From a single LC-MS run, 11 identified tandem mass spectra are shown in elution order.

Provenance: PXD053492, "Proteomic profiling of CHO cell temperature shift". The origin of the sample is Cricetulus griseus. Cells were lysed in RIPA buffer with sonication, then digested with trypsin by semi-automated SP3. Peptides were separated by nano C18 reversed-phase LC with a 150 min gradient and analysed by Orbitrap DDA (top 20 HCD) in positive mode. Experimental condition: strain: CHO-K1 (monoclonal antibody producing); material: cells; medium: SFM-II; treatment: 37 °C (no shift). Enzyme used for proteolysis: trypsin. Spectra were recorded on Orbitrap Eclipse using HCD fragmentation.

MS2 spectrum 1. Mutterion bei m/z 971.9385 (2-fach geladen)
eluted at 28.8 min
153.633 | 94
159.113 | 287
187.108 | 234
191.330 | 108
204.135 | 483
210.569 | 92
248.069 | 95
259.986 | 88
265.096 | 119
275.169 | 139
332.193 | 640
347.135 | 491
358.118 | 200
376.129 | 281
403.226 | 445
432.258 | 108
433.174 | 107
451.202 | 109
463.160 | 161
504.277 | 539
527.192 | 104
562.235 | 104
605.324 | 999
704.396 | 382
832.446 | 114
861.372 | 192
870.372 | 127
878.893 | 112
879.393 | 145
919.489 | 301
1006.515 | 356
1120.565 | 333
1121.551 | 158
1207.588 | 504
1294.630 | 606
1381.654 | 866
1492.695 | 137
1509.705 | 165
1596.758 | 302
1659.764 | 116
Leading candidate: SVC[Carbamidomethyl]SQSSSNSSQVTTAGAGK
Estimated probability: 99%
Lower-ranked matches: -
Order taken from the database: S1-V2, G19-K20
Annotation: 159.11 [a2], 187.11 [b2], 204.14 [y2], 248.07 [internal C[Carbamidomethyl]S], 275.17 [y3], 332.19 [y4], 347.14 [b3], 358.12 [internal C[Carbamidomethyl]SQ-H2O], 376.13 [internal C[Carbamidomethyl]SQ], 403.23 [y5], 463.16 [internal C[Carbamidomethyl]SQS], 504.28 [y6], 562.24 [b5], 605.32 [y7], 704.40 [y8], 832.45 [y9], 870.37 [y18-NH3^2+], 878.89 [y18^2+], 879.39 [y18^2+ iso1], 919.49 [y10], 1006.52 [y11], 1120.57 [y12], 1207.59 [y13], 1294.63 [y14], 1381.65 [y15], 1492.70 [y16-NH3], 1509.71 [y16], 1596.76 [y17]

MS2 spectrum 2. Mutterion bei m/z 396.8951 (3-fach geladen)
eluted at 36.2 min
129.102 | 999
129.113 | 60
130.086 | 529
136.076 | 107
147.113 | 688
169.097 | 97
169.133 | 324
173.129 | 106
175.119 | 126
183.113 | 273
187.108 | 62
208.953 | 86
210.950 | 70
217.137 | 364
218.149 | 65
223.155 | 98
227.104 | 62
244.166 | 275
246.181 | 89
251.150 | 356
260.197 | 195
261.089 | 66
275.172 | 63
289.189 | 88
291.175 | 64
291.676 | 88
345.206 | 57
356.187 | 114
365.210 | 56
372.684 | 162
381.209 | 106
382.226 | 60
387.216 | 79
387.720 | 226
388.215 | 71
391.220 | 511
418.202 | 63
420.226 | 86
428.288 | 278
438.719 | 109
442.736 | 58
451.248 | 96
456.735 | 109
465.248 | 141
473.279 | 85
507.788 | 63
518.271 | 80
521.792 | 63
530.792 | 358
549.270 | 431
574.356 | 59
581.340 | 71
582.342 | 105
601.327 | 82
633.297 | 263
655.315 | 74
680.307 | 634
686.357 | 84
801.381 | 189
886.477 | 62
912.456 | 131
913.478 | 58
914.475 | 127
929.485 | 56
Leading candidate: KDGLKMNAAIK
Estimated probability: 90%
Lower-ranked matches: -
Order taken from the database: G3-A9
Annotation: 129.10 [y1-H2O], 130.09 [y1-NH3], 147.11 [y1], 227.10 [b2-NH3], 260.20 [y2], 391.22 [prec-NH3^3+], 456.74 [b9-NH3^2+], 465.25 [b9^2+], 473.28 [y9^2+], 521.79 [b10^2+], 530.79 [y10^2+], 912.46 [b9-NH3], 929.49 [b9]

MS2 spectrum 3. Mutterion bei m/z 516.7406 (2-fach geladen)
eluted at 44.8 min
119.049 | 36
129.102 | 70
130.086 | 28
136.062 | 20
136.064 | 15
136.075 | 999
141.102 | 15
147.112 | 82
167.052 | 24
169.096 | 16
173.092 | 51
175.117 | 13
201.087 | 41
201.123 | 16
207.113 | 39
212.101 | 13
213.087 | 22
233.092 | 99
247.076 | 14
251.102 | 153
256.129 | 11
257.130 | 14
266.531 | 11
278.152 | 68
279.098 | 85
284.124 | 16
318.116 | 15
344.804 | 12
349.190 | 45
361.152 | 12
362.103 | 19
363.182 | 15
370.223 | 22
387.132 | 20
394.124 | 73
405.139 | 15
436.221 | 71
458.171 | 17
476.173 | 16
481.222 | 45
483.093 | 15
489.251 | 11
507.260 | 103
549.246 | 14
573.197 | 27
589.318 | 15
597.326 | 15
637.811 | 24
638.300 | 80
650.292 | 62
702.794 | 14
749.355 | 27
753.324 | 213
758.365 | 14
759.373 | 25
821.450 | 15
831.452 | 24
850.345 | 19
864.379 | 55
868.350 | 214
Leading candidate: APDVTADMGR
Estimated probability: 90%
Lower-ranked matches: -
Order taken from the database: A6-D7, M8-G9
Annotation: 141.10 [a2], 169.10 [b2], 175.12 [y1], 256.13 [a3], 284.12 [b3], 363.18 [y3], 481.22 [y9^2+], 549.25 [y5], 650.29 [y6], 749.36 [y7], 864.38 [y8]
Probable co-eluting peptide: YDDMASAMK (2+, m/z 516.21): 147.11 [y1], 278.15 [y2], 279.10 [b2], 349.19 [y3], 394.12 [b3], 436.22 [y4], 507.26 [y5], 638.30 [y6], 753.32 [y7], 868.35 [y8]

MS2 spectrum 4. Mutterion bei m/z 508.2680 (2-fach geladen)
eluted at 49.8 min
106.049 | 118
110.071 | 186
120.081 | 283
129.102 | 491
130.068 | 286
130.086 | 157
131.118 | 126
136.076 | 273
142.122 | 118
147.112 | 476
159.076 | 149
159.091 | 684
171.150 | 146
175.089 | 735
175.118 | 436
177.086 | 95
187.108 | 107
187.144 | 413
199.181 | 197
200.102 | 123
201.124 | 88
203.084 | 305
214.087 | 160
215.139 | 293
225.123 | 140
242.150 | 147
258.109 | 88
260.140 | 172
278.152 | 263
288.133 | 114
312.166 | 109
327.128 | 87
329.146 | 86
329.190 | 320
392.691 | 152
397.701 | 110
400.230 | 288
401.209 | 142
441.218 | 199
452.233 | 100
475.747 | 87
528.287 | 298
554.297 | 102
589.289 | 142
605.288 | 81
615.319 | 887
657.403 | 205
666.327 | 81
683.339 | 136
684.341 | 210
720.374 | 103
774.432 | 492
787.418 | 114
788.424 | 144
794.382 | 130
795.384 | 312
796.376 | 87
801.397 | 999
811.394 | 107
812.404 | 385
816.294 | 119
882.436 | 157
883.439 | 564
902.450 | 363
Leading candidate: ITWSQAPGR
Estimated probability: 99%
Lower-ranked matches: -
Order taken from the database: P7-G8
Annotation: 159.09 [immonium W], 175.12 [y1], 187.14 [a2], 215.14 [b2], 312.17 [y3-NH3], 329.19 [y3], 392.69 [y7-NH3^2+], 400.23 [y4], 528.29 [y5], 615.32 [y6], 801.40 [y7], 902.45 [y8]
Probable co-eluting peptide: MAQELYMK (2+, m/z 507.24): 147.11 [y1], 203.08 [b2], 278.15 [y2], 441.22 [y3], 554.30 [y4], 683.34 [y5], 811.39 [y6], 882.44 [y7]

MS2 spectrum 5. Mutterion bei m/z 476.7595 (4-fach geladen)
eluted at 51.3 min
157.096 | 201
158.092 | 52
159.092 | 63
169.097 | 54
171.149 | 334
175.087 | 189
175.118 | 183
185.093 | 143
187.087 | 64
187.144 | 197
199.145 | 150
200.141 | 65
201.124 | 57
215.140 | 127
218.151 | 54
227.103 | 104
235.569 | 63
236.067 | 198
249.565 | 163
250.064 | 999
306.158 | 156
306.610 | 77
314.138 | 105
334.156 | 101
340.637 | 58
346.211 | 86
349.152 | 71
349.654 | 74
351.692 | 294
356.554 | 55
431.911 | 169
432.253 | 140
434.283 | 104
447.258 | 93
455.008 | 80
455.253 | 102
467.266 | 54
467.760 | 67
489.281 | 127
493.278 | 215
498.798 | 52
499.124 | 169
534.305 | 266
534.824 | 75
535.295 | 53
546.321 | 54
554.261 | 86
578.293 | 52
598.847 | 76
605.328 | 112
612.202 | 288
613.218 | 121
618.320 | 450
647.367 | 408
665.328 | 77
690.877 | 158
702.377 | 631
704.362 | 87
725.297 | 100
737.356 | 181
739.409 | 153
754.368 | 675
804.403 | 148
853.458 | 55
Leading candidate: SPELPSPEAEKRPPTLR
Estimated probability: 99%
Lower-ranked matches: -
Order taken from the database: S1-P2, K11-L16
Annotation: 157.10 [a2], 158.09 [y1-NH3], 175.12 [y1], 185.09 [b2], 314.14 [b3], 356.55 [y9^3+], 431.91 [y11^3+], 434.28 [y7^2+], 493.28 [y13^3+], 498.80 [y8^2+], 598.85 [y10^2+], 647.37 [y11^2+], 690.88 [y12^2+], 739.41 [y13^2+]

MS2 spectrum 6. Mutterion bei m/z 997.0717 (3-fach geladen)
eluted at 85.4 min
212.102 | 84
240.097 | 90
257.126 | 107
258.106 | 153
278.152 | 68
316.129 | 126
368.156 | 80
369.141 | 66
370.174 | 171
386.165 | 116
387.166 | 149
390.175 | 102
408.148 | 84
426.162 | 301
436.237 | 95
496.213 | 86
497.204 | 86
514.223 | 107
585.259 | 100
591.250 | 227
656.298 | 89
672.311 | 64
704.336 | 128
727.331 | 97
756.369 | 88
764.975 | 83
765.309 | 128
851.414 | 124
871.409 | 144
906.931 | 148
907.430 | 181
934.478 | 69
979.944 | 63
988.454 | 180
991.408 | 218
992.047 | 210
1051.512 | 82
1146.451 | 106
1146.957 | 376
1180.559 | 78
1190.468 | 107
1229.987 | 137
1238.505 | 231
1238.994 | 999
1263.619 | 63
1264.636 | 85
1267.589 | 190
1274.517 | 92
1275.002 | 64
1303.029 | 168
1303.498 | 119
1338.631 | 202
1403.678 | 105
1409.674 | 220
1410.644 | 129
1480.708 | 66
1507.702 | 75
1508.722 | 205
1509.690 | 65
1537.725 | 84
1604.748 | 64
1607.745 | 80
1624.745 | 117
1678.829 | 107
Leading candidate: QGAEGAPSPNYDDDDDERADDSLFMMK
Estimated probability: 90%
Lower-ranked matches: -
Order taken from the database: Q1-A3, G5-A6, P7-S8, P9-D20, S22-M25, M26-K27
Annotation: 240.10 [b3-NH3], 257.13 [b3], 258.11 [internal GAE], 278.15 [y2], 368.16 [b4-H2O], 369.14 [b4-NH3], 370.17 [y6-NH3^2+], 386.17 [b4], 426.16 [b5-NH3], 496.21 [b6-H2O], 497.20 [b6-NH3], 514.22 [b6], 756.37 [y6], 871.41 [y7], 991.41 [prec-NH3^3+], 1146.45 [y19^2+], 1229.99 [y21-NH3^2+], 1238.51 [y21^2+]

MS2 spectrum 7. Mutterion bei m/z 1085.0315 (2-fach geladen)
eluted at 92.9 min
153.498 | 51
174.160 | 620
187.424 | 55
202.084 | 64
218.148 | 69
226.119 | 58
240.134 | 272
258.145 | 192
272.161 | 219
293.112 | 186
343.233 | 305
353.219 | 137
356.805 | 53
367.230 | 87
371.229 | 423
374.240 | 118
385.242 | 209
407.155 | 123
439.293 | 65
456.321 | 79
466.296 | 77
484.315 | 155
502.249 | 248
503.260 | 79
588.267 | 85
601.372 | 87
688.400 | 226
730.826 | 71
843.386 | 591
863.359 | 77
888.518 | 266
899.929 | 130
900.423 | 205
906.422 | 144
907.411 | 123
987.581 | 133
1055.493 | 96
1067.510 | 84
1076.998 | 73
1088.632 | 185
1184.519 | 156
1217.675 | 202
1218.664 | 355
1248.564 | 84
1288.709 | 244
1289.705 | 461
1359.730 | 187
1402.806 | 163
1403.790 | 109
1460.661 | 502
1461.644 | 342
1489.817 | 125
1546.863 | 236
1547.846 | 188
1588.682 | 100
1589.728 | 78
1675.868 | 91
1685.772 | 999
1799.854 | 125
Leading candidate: VSAILPGAPDNEVFQEPEEK
Estimated probability: 90%
Lower-ranked matches: -
Source protein: Niban apoptosis regulator 1 (Niban1, G3H9S0) | Order taken from the database: V1-A3, G7-A8, P9-D10, N11-V13, F14-E16, P17-K20
Annotation: 226.12 [internal PGA], 240.13 [b3-H2O], 258.15 [b3], 272.16 [internal SAI], 343.23 [a4], 353.22 [b4-H2O], 371.23 [b4], 385.24 [internal SAIL], 456.32 [a5], 466.30 [b5-H2O], 484.32 [b5], 502.25 [y4], 730.83 [y12^2+], 843.39 [y15^2+], 899.93 [y16^2+], 900.42 [y16^2+ iso1], 906.42 [y7], 1248.56 [y10], 1460.66 [y12], 1588.68 [y14], 1685.77 [y15]
Probable co-eluting peptide: YENSEGSLAETVSISNLGVAK (2+, m/z 1084.54): 218.15 [y2], 293.11 [b2], 374.24 [y4], 407.16 [b3], 688.40 [y7], 888.52 [y9], 987.58 [y10], 1088.63 [y11], 1217.68 [y12], 1288.71 [y13]

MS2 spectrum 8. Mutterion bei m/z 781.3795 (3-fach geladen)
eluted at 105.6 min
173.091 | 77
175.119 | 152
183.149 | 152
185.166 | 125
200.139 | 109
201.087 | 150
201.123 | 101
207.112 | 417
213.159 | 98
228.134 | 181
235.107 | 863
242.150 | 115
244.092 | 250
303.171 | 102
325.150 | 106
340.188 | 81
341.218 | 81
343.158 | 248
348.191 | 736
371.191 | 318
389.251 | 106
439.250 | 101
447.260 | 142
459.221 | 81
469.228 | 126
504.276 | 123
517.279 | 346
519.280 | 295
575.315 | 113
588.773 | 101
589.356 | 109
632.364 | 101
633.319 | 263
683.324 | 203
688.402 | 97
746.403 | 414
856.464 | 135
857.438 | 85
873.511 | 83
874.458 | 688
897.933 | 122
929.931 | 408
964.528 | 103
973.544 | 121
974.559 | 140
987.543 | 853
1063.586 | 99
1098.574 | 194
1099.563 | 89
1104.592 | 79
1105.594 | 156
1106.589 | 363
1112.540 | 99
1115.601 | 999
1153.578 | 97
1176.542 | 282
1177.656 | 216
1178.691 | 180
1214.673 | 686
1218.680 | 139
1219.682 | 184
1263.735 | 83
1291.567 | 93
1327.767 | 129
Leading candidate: AELGIPLEEVDPNEM[Oxidation]HYLTR
Estimated probability: 90%
Lower-ranked matches: -
Source protein: Isopentenyl-diphosphate Delta-isomerase 1 (Idi1, G3GR90) | Order taken from the database: A1-E2, L3-G4, P6-V10, P12-Y17, L18-T19
Annotation: 173.09 [a2], 175.12 [y1], 201.09 [b2], 371.19 [b4], 389.25 [y3], 588.77 [y9^2+], 897.93 [y15-CH4SO^2+], 929.93 [y15^2+], 1112.54 [y9-CH4SO], 1176.54 [y9], 1291.57 [y10]
Probable co-eluting peptide: AYIVQLQIEDLTR (2+, m/z 781.43): 235.11 [b2], 348.19 [b3], 447.26 [b4], 504.28 [y4], 575.32 [b5], 633.32 [y5], 688.40 [b6], 746.40 [y6], 874.46 [y7], 987.54 [y8], 1115.60 [y9], 1214.67 [y10]

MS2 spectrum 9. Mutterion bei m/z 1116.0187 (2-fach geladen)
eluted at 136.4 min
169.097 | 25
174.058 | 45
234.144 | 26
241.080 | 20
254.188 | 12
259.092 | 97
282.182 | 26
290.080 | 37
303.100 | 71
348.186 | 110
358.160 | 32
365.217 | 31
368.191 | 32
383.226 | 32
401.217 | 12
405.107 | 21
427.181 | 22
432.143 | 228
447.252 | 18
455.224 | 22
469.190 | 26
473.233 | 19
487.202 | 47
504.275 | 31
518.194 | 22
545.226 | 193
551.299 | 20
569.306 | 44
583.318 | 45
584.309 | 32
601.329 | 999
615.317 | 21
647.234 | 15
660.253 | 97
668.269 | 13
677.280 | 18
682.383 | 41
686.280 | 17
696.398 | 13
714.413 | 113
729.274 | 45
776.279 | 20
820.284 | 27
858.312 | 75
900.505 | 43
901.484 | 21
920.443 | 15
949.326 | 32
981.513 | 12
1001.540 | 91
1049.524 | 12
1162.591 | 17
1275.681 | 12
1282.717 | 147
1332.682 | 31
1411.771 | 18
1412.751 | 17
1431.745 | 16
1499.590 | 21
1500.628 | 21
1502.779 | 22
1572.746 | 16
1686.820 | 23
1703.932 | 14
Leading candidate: [Acetyl]-MEELDC[Carbamidomethyl]EPAITWIPGVNSK
Estimated probability: 99%
Lower-ranked matches: -
Order taken from the database: P8-I10, T11-W12, S18-K19
Annotation: 169.10 [internal PA], 174.06 [b1], 234.14 [y2], 241.08 [internal EE-H2O], 259.09 [internal EE], 282.18 [internal PAI], 290.08 [internal C[Carbamidomethyl]E], 303.10 [b2], 348.19 [y3], 358.16 [internal ELD], 368.19 [internal PGVN], 383.23 [internal PAIT], 401.22 [internal ITW], 405.11 [internal DC[Carbamidomethyl]E], 432.14 [b3], 447.25 [y4], 455.22 [internal PGVNS], 487.20 [internal EELD], 504.28 [y5], 518.19 [internal ELDC[Carbamidomethyl]], 545.23 [b4], 569.31 [internal PAITW], 583.32 [y6-H2O], 584.31 [y6-NH3], 601.33 [y6], 660.25 [b5], 696.40 [y7-H2O], 714.41 [y7], 820.28 [b6], 949.33 [b7], 1001.54 [y9], 1282.72 [y12], 1686.82 [y15]

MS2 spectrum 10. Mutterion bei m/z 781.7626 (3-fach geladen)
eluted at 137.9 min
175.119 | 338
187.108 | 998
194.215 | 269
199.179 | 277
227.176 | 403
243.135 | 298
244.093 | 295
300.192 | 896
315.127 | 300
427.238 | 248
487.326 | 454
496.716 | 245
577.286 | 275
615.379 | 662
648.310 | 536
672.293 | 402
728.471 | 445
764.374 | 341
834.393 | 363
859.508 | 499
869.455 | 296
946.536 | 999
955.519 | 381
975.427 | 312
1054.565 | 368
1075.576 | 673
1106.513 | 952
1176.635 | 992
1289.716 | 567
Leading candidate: SVILEVNEAVLTESMIQNLIK
Estimated probability: 99%
Lower-ranked matches: -
Order taken from the database: S1-V2, L4-A9, N18-K21
Annotation: 187.11 [b2], 199.18 [internal IL-CO], 227.18 [internal IL], 243.14 [internal LE], 244.09 [internal NE], 300.19 [b3], 487.33 [y4], 615.38 [y5], 728.47 [y6], 859.51 [y7], 946.54 [y8], 955.52 [b9], 1054.57 [b10], 1075.58 [y9], 1176.64 [y10], 1289.72 [y11]

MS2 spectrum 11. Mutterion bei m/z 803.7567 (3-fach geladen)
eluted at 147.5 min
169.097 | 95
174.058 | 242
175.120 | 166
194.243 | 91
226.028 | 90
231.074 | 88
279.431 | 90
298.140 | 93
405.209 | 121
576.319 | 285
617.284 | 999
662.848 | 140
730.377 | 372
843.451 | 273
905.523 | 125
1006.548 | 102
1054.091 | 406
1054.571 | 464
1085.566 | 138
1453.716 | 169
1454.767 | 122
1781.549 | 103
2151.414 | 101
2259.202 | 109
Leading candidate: [Acetyl]-MEPAELEQILKELLLPDTER
Estimated probability: 99%
Lower-ranked matches: -
Order taken from the database: P3-E5, L6-K11, P16-D17, T18-E19
Annotation: 169.10 [internal PA], 174.06 [b1], 175.12 [y1], 298.14 [internal EPA], 405.21 [y3], 617.28 [y5], 662.85 [b11^2+], 730.38 [y6], 843.45 [y7], 905.52 [y15^2+], 1054.09 [y18^2+], 1085.57 [y9], 1453.72 [b12]